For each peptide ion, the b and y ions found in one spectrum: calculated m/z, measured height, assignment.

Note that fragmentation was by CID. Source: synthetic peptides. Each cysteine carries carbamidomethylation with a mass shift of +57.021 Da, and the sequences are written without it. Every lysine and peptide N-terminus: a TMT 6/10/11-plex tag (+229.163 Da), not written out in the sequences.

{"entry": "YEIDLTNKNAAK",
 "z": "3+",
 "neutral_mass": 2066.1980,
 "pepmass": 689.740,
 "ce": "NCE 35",
 "peakList": {"376.276": [16, "y1"],"393.234": [12, "b1"],"447.313": [16, "y2"],"495.329": [16, "y5++"],"518.350": [13, "y3"],"522.276": [31, "b2"],"552.351": [11, "y6++"],"602.874": [21, "y7++"],"632.393": [20, "y4"],"635.360": [10, "b3"],"659.416": [100, "y8++"],"716.930": [24, "y9++"],"718.414": [20, "b8++"],"750.387": [91, "b4"],"773.472": [43, "y10++"],"775.435": [18, "b9++"],"810.953": [13, "b10++"],"837.993": [21, "y11++"],"846.472": [25, "b11++"],"863.471": [8, "b5"],"964.519": [6, "b6"],"989.651": [2, "y5"],"1078.562": [4, "b7"],"1103.694": [2, "y6"],"1204.741": [2, "y7"],"1317.825": [1, "y8"]}}

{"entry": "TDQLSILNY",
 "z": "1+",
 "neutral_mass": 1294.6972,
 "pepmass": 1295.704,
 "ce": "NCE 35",
 "peakList": {"446.245": [83, "b2"],"574.303": [54, "b3"],"687.387": [63, "b4"],"774.419": [100, "b5"],"887.504": [100, "b6"],"1000.588": [83, "b7"],"1114.631": [46, "b8"]}}

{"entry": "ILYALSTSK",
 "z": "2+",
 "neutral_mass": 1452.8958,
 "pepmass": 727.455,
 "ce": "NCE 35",
 "peakList": {"343.254": [67, "b1"],"376.276": [19, "y1"],"456.338": [75, "b2"],"463.308": [36, "y2"],"564.355": [39, "y3"],"619.402": [69, "b3"],"651.387": [100, "y4"],"690.439": [83, "b4"],"764.472": [66, "y5"],"803.523": [70, "b5"],"835.509": [84, "y6"],"890.555": [27, "b6"],"991.603": [6, "b7"],"998.572": [93, "y7"],"1078.635": [5, "b8"],"1111.656": [91, "y8"]}}

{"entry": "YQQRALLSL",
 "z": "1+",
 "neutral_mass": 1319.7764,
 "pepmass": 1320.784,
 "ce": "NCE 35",
 "peakList": {"393.234": [12, "b1"],"521.292": [37, "b2"],"649.351": [44, "b3"],"672.440": [15, "y6"],"800.499": [17, "y7"],"805.452": [76, "b4"],"876.489": [29, "b5"],"928.557": [20, "y8"],"989.573": [32, "b6"],"1102.657": [71, "b7"],"1189.689": [100, "b8"]}}

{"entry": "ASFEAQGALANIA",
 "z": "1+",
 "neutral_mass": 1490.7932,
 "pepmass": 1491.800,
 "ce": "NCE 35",
 "peakList": {"535.308": [5, "b3"],"664.350": [26, "b4"],"735.387": [19, "b5"],"863.446": [39, "b6"],"920.468": [30, "b7"],"991.505": [76, "b8"],"1104.589": [80, "b9"],"1175.626": [62, "b10"],"1289.669": [80, "b11"],"1402.753": [100, "b12"]}}